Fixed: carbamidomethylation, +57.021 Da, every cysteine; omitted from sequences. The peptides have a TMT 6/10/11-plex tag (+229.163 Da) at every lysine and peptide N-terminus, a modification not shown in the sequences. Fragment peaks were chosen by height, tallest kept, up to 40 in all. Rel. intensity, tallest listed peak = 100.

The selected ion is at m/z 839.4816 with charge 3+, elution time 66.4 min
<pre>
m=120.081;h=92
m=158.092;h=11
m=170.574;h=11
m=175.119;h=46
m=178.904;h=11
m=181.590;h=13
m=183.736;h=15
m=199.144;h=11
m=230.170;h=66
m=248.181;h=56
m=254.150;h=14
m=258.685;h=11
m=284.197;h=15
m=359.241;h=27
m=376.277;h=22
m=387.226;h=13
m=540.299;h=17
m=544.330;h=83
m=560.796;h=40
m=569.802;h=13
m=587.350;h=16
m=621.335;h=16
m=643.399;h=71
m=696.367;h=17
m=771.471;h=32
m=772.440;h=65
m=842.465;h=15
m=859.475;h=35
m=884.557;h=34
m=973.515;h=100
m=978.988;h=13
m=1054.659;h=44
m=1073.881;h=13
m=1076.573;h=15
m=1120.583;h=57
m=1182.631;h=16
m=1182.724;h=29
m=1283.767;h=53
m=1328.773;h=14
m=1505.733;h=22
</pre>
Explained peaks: immonium F 120.081, y1-NH3 158.092, y1 175.119, whole tag 230.170, int. GIL 284.197, y3 359.241, b3 544.330, y5 587.350, b4 643.399, y7 771.471, b5 772.440, b6 859.475, y8 884.557, b7 973.515, y10 1054.659, b8 1120.583, y12 1182.724, y13 1283.767
Candidate sequences:
1) SLNVESNFITGAGILALVEALR, probability 99%
Modifications: only the fixed ones
Error: +0.7 ppm
Intensity explained: 69%
Protein: Tropomodulin-2 (Tmod2, P70566)
Position in protein: 258-279
Measured neutral mass: 2515.423 Da

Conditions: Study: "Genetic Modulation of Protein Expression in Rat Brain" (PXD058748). Organism: Rattus norvegicus. Conditions of this sample: material: whole brain. Enzyme: trypsin. For these measurements the instrument was Orbitrap Fusion and fragmentation was done by HCD.